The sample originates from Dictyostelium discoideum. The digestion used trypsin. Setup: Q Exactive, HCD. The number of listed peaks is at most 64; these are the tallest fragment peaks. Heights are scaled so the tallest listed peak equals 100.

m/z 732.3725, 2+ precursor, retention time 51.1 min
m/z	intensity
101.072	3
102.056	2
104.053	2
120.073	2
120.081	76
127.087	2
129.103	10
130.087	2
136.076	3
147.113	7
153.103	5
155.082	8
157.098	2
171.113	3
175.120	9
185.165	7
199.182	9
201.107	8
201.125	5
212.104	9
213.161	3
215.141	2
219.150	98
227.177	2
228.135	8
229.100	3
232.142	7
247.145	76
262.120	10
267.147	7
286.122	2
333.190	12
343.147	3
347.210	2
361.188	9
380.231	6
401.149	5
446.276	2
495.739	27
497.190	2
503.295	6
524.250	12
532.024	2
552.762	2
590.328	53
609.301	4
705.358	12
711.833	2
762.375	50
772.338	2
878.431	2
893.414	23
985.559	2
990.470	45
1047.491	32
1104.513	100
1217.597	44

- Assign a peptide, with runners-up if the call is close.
  #1 FVIGGPMGDSGLTGR	99%

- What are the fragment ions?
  {"104.053": "immonium M", "120.081": "immonium F", "127.087": "internal-GP-CO", "155.082": "internal-GP", "171.113": "internal-IG", "175.120": "y1", "185.165": "internal-VI-CO", "201.107": "internal-PM-CO", "212.104": "internal-GGP", "213.161": "internal-VI", "215.141": "internal-LT", "219.150": "a2", "228.135": "internal-IGG", "229.100": "internal-PM", "232.142": "y2", "247.145": "b2", "286.122": "internal-GPM", "333.190": "y3", "343.147": "internal-GGPM", "401.149": "internal-PMGD", "446.276": "y4", "495.739": "y10²⁺", "503.295": "y5", "524.250": "y11²⁺", "552.762": "y12²⁺", "590.328": "y6", "609.301": "y13²⁺", "705.358": "y7", "762.375": "y8", "893.414": "y9", "990.470": "y10", "1047.491": "y11", "1104.513": "y12", "1217.597": "y13"}

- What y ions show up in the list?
  y1, y2, y3, y4, y5, y6, y7, y8, y9, y10, y11, y12 and y13.

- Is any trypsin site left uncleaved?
  None.